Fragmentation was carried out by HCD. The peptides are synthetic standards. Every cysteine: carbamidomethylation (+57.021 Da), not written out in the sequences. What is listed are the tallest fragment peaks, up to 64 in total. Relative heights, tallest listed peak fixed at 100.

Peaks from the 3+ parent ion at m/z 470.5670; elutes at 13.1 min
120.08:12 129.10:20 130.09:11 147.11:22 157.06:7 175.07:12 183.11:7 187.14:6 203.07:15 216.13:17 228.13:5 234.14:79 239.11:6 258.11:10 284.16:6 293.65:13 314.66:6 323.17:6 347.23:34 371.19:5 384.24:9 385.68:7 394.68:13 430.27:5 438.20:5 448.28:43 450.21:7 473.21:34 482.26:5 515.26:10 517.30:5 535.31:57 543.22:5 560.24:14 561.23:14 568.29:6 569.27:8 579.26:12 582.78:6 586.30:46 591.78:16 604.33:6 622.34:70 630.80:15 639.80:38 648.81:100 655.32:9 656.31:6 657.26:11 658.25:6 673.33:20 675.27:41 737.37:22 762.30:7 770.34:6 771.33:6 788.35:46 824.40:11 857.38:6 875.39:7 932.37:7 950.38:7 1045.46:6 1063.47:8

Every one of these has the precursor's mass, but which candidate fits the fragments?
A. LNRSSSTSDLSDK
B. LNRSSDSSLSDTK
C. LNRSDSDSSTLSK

Answer: C

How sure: 99%
Peak assignments:
m/z 129.10: y1-18
m/z 130.09: y1-17
m/z 147.11: y1
m/z 157.06: internal SS-18
m/z 175.07: internal SS
m/z 203.07: internal SD
m/z 216.13: y2-18
m/z 228.13: b2
m/z 234.14: y2
m/z 293.65: b5(2+)
m/z 347.23: y3
m/z 384.24: b3
m/z 385.68: b7-18(2+)
m/z 394.68: b7(2+)
m/z 430.27: y4-18
m/z 438.20: b8(2+)
m/z 448.28: y4
m/z 473.21: internal NRSD
m/z 517.30: y5-18
m/z 535.31: y5
m/z 568.29: b5-18
m/z 569.27: b5-17
m/z 582.78: y11-18(2+)
m/z 586.30: b5
m/z 591.78: y11(2+)
m/z 604.33: y6-18
m/z 622.34: y6
m/z 639.80: y12-18(2+)
m/z 648.81: y12(2+)
m/z 655.32: b6-18
m/z 656.31: b6-17
m/z 673.33: b6
m/z 737.37: y7
m/z 770.34: b7-18
m/z 771.33: b7-17
m/z 788.35: b7
m/z 824.40: y8
m/z 857.38: b8-18
m/z 875.39: b8
m/z 1045.46: b10-18
m/z 1063.47: b10